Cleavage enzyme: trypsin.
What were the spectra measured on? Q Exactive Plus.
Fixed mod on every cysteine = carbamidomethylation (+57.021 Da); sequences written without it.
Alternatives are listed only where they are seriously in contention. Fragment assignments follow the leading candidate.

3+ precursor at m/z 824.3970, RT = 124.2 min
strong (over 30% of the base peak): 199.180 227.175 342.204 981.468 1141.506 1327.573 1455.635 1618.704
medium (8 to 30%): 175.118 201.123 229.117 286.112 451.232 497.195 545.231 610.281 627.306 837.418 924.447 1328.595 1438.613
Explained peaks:
y1: 175.118
a2: 199.180
LD-CO internal: 201.123
b2: 227.175
LD internal: 229.117
GNN internal: 286.112
b3: 342.204
y3: 451.232
y7: 837.418
y8: 924.447
y9: 981.468
y10: 1141.506
y11: 1327.573
y12-NH3: 1438.613
y12: 1455.635
y13: 1618.704
Top hit: ILDLGNNIYQWCGSGSNKFER
Reliability: 0.99
Molecular formula: C108H163N31O34S | Error: -0.3 ppm | Backbone bonds with an ion: 11 of 20 | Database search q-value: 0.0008 | Cleavage: one end was not made by the enzyme | Residues whose order the peaks leave open: L4-I8, G15-K18, F19-E20